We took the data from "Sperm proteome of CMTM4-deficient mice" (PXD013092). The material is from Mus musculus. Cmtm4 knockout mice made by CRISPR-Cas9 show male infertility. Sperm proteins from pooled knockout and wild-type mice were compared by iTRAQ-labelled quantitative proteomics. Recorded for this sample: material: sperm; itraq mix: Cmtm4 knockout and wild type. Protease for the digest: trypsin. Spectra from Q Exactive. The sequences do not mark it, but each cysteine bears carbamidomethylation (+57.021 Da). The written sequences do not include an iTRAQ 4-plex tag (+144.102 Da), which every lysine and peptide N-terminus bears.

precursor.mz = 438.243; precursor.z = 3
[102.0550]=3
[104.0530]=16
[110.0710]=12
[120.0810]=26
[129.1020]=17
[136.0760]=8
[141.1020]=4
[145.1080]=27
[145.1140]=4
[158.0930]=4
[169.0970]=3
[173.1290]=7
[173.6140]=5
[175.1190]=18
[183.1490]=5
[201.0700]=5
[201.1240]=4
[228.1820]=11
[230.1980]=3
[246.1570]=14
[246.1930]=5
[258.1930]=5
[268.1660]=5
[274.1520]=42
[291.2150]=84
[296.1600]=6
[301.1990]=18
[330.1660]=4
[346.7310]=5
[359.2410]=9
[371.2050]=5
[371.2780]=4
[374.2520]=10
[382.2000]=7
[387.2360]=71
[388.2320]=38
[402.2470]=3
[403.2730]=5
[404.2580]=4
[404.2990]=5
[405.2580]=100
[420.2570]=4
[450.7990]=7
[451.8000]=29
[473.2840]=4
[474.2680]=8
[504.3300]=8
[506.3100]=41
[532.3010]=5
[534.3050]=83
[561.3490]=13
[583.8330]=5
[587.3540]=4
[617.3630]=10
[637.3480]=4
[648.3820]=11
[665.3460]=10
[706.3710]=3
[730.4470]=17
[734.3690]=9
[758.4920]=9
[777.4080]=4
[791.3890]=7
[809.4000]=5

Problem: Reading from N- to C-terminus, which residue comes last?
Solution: Lysine, written K.

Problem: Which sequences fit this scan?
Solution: {"ELFMSGVNK": "secure, 99%"}

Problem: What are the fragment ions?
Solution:
405.2580  y2
291.2150  y1
534.3050  b3
387.2360  b2
274.1520  b1
506.3100  a3
388.2320  y2-NH3
145.1080  cleaved tag
120.0810  imm. F
104.0530  imm. M
246.1570  a1
561.3490  y4
648.3820  y5
665.3460  b4
734.3690  b5-H2O
359.2410  a2
504.3300  y3
791.3890  b6-H2O
809.4000  b6
637.3480  a4
102.0550  imm. E

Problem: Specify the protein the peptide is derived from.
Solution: ADP/ATP translocase 4 (Slc25a31, Q3V132), residues 110 to 118.

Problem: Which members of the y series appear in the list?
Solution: y1, y2, y3, y4 and y5.

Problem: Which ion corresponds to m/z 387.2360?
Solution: Identity of m/z 387.2360: b2 - the first 2 residues (EL), charge 1+.

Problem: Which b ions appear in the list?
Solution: b1, b2, b3, b4 and b6.